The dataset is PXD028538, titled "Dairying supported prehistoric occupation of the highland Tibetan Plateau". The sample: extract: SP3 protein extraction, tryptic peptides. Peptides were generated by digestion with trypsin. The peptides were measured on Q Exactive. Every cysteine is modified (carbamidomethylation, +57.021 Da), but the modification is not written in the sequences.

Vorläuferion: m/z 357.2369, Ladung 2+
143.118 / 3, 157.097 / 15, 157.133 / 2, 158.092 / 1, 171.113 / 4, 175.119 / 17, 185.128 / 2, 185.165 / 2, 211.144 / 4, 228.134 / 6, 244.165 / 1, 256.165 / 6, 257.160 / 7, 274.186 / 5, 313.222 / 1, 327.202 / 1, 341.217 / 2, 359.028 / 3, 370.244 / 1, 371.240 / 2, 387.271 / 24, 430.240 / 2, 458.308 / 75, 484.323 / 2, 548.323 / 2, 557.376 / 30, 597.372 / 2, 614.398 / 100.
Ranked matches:
* VGVAIVR	near certain, 99%
Modifications: none; Formula: C32H60N10O8; Theoretical neutral mass: 712.4596 Da; Intensity explained: 94%; Cleavages seen: 6 of 6; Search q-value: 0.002; Neutral mass: 712.459 Da; Order not fixed by the main ion series: none
Fragment ions: 614.398 y(6); 458.308 y(4); 557.376 y(5); 387.271 y(3); 175.119 y(1); 157.097 b(2); 257.160 y(2)-NH3; 256.165 b(3); 228.134 internal GVA; 274.186 y(2); 171.113 internal VA; 143.118 internal VA-CO; 341.217 internal GVAI; 157.133 internal AI-CO; 185.128 internal AI; 597.372 y(6)-NH3; 370.244 y(3)-NH3; 158.092 y(1)-NH3; 327.202 b(4)